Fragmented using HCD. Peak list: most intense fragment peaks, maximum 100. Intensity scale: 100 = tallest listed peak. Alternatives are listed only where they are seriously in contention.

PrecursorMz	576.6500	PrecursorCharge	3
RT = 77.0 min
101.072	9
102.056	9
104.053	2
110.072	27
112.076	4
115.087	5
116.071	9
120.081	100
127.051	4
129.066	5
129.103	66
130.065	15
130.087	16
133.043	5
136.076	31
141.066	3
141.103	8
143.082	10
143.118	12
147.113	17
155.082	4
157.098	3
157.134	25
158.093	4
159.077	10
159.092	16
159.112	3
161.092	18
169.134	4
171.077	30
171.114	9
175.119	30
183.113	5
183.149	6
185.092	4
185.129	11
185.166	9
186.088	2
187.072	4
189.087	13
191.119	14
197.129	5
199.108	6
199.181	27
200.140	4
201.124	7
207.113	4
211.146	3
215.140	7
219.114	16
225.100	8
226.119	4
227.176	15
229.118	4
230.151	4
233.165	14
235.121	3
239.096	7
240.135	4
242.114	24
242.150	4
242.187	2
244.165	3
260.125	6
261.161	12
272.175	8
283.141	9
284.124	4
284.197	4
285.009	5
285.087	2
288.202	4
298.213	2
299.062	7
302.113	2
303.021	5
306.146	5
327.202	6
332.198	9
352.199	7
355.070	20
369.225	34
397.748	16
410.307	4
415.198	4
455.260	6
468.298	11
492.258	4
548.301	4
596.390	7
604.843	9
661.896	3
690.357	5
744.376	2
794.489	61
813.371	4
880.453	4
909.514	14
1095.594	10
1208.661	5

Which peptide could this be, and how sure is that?
TSAFLLWDPTKVPPR
Confidence: good
Other candidates: none found

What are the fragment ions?
immonium F 120.081, int SA-H2O 141.066, y1-NH3 158.093, int SA 159.077, immonium W 159.092, a2 161.092, int VP-CO 169.134, b2-H2O 171.077, int PT-CO 171.114, y1 175.119, b2 189.087, int AF-CO 191.119, int VP 197.129, int PT 199.108, int LL-CO 199.181, int AF 219.114, int LL 227.176, int TK 230.151, int FL-CO 233.165, b3-H2O 242.114, b3 260.125, int FL 261.161, y2 272.175, int WD 302.113, int SAF 306.146, int PTK 327.202, int AFL 332.198, y3-NH3 352.199, y3 369.225, y7++ 397.748, int LWD 415.198, y8++ 455.260, y4 468.298, y9++ 548.301, y5 596.390, y10++ 604.843, y7 794.489, y8 909.514, y9 1095.594

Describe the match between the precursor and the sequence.
The calculated m/z comes out at 576.6542, for an error of -7.2 ppm.

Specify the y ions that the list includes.
y1, y2, y3, y4, y5, y7, y8, y9 and y10.

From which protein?
Flavin reductase (NADPH) (BLVRB, P30043), residues 110 to 124.